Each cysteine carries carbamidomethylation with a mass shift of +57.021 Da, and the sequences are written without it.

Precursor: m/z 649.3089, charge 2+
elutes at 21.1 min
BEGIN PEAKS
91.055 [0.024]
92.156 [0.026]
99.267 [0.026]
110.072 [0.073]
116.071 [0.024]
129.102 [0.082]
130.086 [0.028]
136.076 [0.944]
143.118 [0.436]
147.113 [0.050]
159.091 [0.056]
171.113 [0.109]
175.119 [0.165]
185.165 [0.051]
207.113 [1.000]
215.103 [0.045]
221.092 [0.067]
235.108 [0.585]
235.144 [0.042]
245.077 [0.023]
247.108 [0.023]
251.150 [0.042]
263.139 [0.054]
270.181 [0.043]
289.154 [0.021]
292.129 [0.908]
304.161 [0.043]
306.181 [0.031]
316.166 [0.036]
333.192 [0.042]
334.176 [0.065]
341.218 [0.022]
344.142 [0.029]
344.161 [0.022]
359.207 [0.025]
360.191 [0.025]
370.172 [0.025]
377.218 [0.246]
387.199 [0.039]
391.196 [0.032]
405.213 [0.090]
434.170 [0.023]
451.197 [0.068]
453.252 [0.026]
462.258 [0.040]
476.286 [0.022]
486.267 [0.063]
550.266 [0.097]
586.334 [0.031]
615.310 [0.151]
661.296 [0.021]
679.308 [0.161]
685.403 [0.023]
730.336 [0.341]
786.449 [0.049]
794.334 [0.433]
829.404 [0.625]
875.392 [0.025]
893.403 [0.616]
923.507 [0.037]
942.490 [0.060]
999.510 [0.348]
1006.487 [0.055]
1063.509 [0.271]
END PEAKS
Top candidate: AYGIVDEVM[+15.9949]ER [firm, 99%]
Elemental formula: C55H88N14O20S | Mass error: +1.0 ppm | Intensity explained: 88% | Cleavages seen: 9 of 10 | Organism: Acetivibrio thermocellus | Observed mass: 1296.603 Da
Fragment assignments:
BEGIN PEAKS
91.055 [0.024] ?
92.156 [0.026] ?
99.267 [0.026] ?
110.072 [0.073] ?
116.071 [0.024] ?
129.102 [0.082] ?
130.086 [0.028] ?
136.076 [0.944] imm. Y
143.118 [0.436] int(GI-CO)
147.113 [0.050] ?
159.091 [0.056] ?
171.113 [0.109] int(GI)
175.119 [0.165] y1+
185.165 [0.051] ?
207.113 [1.000] a2+
215.103 [0.045] int(VD)
221.092 [0.067] int(YG)
235.108 [0.585] b2+
235.144 [0.042] ?
245.077 [0.023] int(DE)
247.108 [0.023] ?
251.150 [0.042] ?
263.139 [0.054] ?
270.181 [0.043] int(GIV)
289.154 [0.021] ?
292.129 [0.908] b3+
304.161 [0.043] y2+
306.181 [0.031] ?
316.166 [0.036] ?
333.192 [0.042] ?
334.176 [0.065] int(YGI)
341.218 [0.022] ?
344.142 [0.029] int(VDE)
344.161 [0.022] ?
359.207 [0.025] ?
360.191 [0.025] ?
370.172 [0.025] ?
377.218 [0.246] a4+
387.199 [0.039] b4-H2O+
391.196 [0.032] ?
405.213 [0.090] b4+
434.170 [0.023] y3-NH3+
451.197 [0.068] y3+
453.252 [0.026] ?
462.258 [0.040] ?
476.286 [0.022] ?
486.267 [0.063] b5-H2O+
550.266 [0.097] y4+
586.334 [0.031] ?
615.310 [0.151] y5-CH4SO+
661.296 [0.021] y5-H2O+
679.308 [0.161] y5+
685.403 [0.023] ?
730.336 [0.341] b7-H2O+
786.449 [0.049] ?
794.334 [0.433] y6+
829.404 [0.625] b8-H2O+
875.392 [0.025] y7-H2O+
893.403 [0.616] y7+
923.507 [0.037] ?
942.490 [0.060] y8-CH4SO+
999.510 [0.348] y9-CH4SO+
1006.487 [0.055] y8+
1063.509 [0.271] y9+
END PEAKS

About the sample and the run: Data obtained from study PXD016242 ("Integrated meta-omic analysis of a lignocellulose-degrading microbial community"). Conditions of this sample: organism: SEM1b microbial consortium (Ruminiclostridium thermocellum, Coprothermobacter proteolyticus, Methanothermobacter thermautotrophicus and others); material: cells from culture; medium: spruce cellulose medium; time: 13 h. Proteolysis: trypsin. Run on Q Exactive, fragmented with HCD.